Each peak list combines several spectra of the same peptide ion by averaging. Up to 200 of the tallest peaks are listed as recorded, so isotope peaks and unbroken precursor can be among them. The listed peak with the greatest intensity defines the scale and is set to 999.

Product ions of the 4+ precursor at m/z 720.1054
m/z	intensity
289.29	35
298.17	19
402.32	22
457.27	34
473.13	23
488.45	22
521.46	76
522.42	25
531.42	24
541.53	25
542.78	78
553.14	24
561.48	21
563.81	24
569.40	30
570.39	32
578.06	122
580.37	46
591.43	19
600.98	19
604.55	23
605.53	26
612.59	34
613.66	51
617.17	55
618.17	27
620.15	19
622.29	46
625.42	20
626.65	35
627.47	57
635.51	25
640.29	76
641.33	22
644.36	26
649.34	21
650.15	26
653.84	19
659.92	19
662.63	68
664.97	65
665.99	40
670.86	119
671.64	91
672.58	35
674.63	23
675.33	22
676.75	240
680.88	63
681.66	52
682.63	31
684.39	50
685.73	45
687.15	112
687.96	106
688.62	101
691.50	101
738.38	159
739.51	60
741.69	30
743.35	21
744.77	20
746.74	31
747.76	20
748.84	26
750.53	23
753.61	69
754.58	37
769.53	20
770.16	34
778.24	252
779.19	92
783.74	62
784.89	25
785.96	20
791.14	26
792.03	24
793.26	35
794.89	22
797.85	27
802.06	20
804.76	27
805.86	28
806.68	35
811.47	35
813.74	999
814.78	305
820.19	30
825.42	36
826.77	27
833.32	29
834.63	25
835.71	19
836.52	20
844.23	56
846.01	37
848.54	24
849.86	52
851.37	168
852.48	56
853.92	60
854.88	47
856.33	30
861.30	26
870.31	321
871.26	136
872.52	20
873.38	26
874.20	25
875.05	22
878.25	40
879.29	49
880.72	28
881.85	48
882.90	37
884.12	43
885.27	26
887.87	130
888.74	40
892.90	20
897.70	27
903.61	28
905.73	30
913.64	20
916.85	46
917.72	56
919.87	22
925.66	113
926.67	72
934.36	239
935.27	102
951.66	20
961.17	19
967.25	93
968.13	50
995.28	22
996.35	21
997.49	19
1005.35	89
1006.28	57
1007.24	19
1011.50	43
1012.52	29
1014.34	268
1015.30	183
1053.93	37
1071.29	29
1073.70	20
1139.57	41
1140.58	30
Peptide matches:
#1 KTNS(+79.97)QVIC(+57.02)QIAC(+57.02)AHIEGDKILAEAK (confidence 0.65)
#2 KT(+79.97)NSQVIC(+57.02)QIAC(+57.02)AHIEGDKILAEAK (confidence 0.35)
Assignments (best match):
m/z 531.42: y5
m/z 578.06: b10-H3PO4(2+)
m/z 644.36: y6
m/z 676.75: y18(3+)
m/z 738.38: b6
m/z 739.51: b6 13C
m/z 778.24: y14(2+) or b13(2+)
m/z 813.74: y15(2+)
m/z 851.37: b7
m/z 852.48: b7 13C
m/z 870.31: y16(2+)
m/z 934.36: y17(2+)
m/z 967.25: b16(2+)
m/z 1011.50: b8
m/z 1012.52: b8 13C
m/z 1014.34: y18(2+)
m/z 1073.70: y10
m/z 1139.57: b9
m/z 1140.58: b9 13C

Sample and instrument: Biological source: Plasmodium falciparum. The method of fragmentation was CID. MS2 resolution: low (0.5 m/z tolerance).